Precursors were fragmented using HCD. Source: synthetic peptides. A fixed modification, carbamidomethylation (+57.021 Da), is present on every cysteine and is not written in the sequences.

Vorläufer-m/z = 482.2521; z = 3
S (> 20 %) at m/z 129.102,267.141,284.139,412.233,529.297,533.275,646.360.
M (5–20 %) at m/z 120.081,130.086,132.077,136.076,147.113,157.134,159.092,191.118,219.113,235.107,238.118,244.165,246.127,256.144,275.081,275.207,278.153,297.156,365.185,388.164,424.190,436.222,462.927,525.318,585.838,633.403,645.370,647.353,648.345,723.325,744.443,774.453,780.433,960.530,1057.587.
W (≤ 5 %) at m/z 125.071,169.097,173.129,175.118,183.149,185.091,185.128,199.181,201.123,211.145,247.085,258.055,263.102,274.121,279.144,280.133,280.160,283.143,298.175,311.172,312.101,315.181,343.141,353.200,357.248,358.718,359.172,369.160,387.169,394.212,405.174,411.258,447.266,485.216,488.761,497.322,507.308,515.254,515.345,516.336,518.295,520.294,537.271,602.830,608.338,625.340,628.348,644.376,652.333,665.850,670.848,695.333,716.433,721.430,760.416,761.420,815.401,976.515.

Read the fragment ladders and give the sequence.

Precursor neutral mass is 1443.734 Da (m/z 482.2521, charge state 3+).

y ions in order from the C-terminus, measured from water plus a proton (19.018):
y1 147.113: +128.095 = K
y2 278.153: +131.040 = M
y3 365.185: +87.032 = S
y4 436.222: +71.037 = A
y5 533.275: +97.053 = P
y6 646.360: +113.085 = L/I
y7 774.453: +128.093 = K
y8 960.530: +186.077 = W
y9 1057.587: +97.057 = P
Difference between MH+ and the last y ion: 387.15 = a gap (residues unknown)

Reading from the N-terminal end, the b series starts at a proton (1.007):
b2 275.081: +274.074 = a gap consistent with C(+57.02) + N
b3 388.164: +113.083 = L/I
b4 485.216: +97.052 = P

Result: [gap 274.074]LPWKLPASMK, incomplete where a mass is shown. Leu and Ile weigh the same, so both are written L.

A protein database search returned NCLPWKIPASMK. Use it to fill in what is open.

274.074 Da is NC[Carbamidomethyl], whose residues add up to 274.074.
Total: 1443.737 Da calculated, 1443.734 Da from the precursor.

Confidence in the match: 0.99
Interpreted peaks:
147.113	y1
278.153	y2
365.185	y3
436.222	y4
533.275	y5
267.141	y5^2
646.360	y6
774.453	y7
960.530	y8
1057.587	y9
529.297	y9^2
353.200	y9^3
585.838	y10^2
665.850	y11^2
275.081	b2
388.164	b3
485.216	b4
129.102	y1-18
130.086	y1-17
628.348	y6-18
520.294	y9-18^2
258.055	b2-17
247.085	a2
169.097	PA internal
183.149	LP-28 internal
211.145	LP internal
246.127	CL-28 internal
256.144	PW-28 internal
274.121	CL internal
284.139	PW internal
315.181	WK internal
387.169	PASM internal
412.233	PWK internal
525.318	LPWK internal
159.092	immonium W